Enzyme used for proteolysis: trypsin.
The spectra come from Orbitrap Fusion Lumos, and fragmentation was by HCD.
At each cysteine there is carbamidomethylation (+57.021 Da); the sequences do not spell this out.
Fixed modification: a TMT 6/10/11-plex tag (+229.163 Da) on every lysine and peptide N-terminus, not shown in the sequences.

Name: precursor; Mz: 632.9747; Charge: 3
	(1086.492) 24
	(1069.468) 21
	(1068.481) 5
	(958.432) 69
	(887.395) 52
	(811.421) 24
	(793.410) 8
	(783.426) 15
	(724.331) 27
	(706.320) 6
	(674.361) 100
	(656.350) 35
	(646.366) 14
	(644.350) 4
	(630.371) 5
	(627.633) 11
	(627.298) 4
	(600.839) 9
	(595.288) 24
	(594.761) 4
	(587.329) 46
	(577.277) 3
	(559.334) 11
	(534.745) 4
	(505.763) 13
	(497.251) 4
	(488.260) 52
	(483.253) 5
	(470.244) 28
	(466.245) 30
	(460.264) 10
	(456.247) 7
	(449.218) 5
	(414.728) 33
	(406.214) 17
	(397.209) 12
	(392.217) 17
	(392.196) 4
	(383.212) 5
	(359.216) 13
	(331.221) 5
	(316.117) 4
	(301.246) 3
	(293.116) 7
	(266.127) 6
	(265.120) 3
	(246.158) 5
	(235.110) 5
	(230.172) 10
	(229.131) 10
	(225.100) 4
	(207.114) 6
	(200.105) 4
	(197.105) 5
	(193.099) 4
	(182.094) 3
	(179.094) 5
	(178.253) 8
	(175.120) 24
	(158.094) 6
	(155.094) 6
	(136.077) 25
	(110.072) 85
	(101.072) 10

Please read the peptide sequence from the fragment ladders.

Given a precursor m/z of 632.9747 and a charge of 3+, the neutral mass equals 1895.902 Da.

Start at 19.018 (water plus a proton) and follow the y series from the C-terminus:
y1 175.120: +156.102 = R
y2 246.158: +71.038 = A
y4 466.245: +220.087 = tentatively G + Y, order unknown
y5 595.288: +129.043 = E
y6 724.331: +129.043 = E
y7 887.395: +163.064 = Y
y8 958.432: +71.037 = A
y9 1086.492: +128.060 = Q
From the last y ion to the intact peptide (MH+): 810.42 = a stretch that the mass alone does not identify

b-ion series, N-terminus onward, starting at 1.007 (a proton):
b1 359.216: +358.209 = E with the terminal +229.16
b2 488.260: +129.044 = E
b3 587.329: +99.069 = V
b4 674.361: +87.032 = S
b5 811.421: +137.060 = H

So far the sequence reads EEVSHQAYEE[gap 220.087]AR, with masses in place of the unread parts.

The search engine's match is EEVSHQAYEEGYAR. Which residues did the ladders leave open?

Gap 220.087 -> GY (220.085)
Total: 1895.885 Da calculated, 1895.902 Da from the precursor.

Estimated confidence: secure, 99%
Fragment assignments: 674.361 [b4], 110.072 [imm H], 958.432 [y8], 488.260 [b2], 887.395 [y7], 587.329 [b3], 656.350 [b4-H2O], 466.245 [y4], 470.244 [b6++], 724.331 [y6], 136.077 [imm Y], 595.288 [y5], 175.120 [y1], 811.421 [b5], 1086.492 [y9], 1069.468 [y9-NH3], 406.214 [b5++], 783.426 [a5], 646.366 [a4], 505.763 [b7++], 359.216 [b1], 397.209 [b5-H2O++], 559.334 [a3], 460.264 [a2], 229.131 [y2-NH3], 230.172 [intact tag], 101.072 [imm Q], 793.410 [b5-H2O], 293.116 [internal YE], 158.094 [y1-NH3], 266.127 [internal HQ], 706.320 [y6-H2O], 207.114 [internal AY-CO], 197.105 [internal SH-CO], 1068.481 [y9-H2O], 235.110 [internal AY], 449.218 [y4-NH3], 246.158 [y2], 331.221 [a1], 627.298 [p-NH3+++], 534.745 [y9-H2O++], 225.100 [internal SH], 392.196 [y3-NH3], 200.105 [internal QA], 316.117 [internal EEG], 497.251 [b7-NH3++], 577.277 [y5-H2O], 265.120 [internal YE-CO]